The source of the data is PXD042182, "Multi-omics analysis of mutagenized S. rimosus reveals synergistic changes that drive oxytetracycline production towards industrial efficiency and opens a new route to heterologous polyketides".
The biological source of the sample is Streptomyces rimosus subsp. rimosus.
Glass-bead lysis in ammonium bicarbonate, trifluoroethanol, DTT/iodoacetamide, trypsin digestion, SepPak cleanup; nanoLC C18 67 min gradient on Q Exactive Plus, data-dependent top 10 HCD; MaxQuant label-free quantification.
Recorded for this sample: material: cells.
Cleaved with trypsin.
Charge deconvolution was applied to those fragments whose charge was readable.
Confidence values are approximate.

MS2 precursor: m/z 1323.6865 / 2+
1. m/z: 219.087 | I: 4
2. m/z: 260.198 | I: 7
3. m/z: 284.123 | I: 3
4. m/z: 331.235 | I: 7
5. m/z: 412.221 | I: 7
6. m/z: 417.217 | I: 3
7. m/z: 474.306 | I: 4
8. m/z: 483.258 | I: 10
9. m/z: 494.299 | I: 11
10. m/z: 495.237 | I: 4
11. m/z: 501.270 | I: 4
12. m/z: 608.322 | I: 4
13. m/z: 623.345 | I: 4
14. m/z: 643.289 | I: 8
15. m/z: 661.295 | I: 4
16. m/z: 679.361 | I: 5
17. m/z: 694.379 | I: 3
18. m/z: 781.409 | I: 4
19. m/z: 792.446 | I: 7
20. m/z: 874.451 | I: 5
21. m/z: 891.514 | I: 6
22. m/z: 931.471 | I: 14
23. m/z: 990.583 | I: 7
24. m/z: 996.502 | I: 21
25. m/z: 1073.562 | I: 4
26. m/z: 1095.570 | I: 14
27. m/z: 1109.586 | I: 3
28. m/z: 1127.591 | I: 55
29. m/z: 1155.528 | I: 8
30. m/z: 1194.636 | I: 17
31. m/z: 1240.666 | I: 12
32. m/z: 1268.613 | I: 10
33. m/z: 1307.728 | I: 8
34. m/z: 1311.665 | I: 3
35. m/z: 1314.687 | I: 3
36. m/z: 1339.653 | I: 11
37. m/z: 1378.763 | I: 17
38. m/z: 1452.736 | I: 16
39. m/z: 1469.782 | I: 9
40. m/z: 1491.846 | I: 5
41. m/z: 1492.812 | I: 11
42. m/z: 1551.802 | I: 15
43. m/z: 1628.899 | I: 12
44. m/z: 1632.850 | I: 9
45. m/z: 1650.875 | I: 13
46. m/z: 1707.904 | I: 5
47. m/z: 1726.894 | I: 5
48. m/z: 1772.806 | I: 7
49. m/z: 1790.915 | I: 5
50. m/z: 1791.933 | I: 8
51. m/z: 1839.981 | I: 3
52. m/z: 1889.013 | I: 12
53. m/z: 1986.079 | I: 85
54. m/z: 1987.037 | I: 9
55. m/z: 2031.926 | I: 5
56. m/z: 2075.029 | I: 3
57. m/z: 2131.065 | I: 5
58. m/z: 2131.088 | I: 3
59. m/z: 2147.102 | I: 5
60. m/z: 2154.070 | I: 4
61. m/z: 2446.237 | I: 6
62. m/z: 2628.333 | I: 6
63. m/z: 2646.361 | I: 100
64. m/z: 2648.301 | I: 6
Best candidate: SLGTAAC[+57.0215]PPYHLAIVVGGTSAEYALK (confidence 0.99)
Elemental formula: C119H188N30O36S; Calculated monoisotopic mass: 2645.3523 Da; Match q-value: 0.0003; Measured neutral mass: 2645.358 Da
Assignments: 260.20 -> y2, 331.24 -> y3, 494.30 -> y4, 623.35 -> y5, 694.38 -> y6, 781.41 -> y7, 996.50 -> y10, 1095.57 -> y11, 1194.64 -> y12, 1307.73 -> y13, 1378.76 -> y14, 1491.85 -> y15, 1628.90 -> y16, 1889.01 -> y18, 1986.08 -> y19, 1073.56 -> y20(2+), 2446.24 -> y24, 501.27 -> b6, 661.30 -> b7, 1155.53 -> b11, 1268.61 -> b12, 1339.65 -> b13, 1452.74 -> b14, 1551.80 -> b15, 1650.88 -> b16, 1707.90 -> b17, 412.22 -> b5-18, 483.26 -> b6-18, 643.29 -> b7-18, 1632.85 -> b16-18, 1314.69 -> parent-18(2+), 2646.36 -> parent, 495.24 -> internal-PPYH, 608.32 -> internal-PPYHL, 679.36 -> internal-PPYHLA